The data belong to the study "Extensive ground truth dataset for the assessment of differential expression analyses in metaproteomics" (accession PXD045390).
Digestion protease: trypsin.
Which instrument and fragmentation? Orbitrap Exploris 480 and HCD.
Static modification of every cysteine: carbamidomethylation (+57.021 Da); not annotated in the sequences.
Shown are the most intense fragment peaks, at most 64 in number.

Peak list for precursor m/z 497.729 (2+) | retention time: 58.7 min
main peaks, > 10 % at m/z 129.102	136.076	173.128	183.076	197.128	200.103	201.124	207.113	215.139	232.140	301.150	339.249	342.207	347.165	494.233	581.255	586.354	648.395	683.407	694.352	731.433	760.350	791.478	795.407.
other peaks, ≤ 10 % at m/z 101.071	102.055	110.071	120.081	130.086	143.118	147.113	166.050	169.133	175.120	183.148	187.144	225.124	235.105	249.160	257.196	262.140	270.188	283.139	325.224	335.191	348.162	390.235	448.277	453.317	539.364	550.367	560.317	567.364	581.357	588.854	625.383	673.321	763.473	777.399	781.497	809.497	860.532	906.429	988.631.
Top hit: AYSFDTYK
Posterior probability: 90%
Runners-up: none close
PTMs: none
Theoretical neutral mass: 993.4444 Da
Explained intensity: 19%
Residues whose order the peaks leave open: A1-Y2, F4-Y7
Ions assigned:
136.076	Imm-Y
207.113	a2
760.350	y6
129.102	y1-H2O
235.105	b2
147.113	y1
120.081	Imm-F
673.321	y5
130.086	y1-NH3
Probably mixed in: TVM(+15.99)SILTSK, charge 2, m/z 498.27; its peaks: b2 201.124, y3 335.191, b3 348.162, y4 448.277, y6 648.395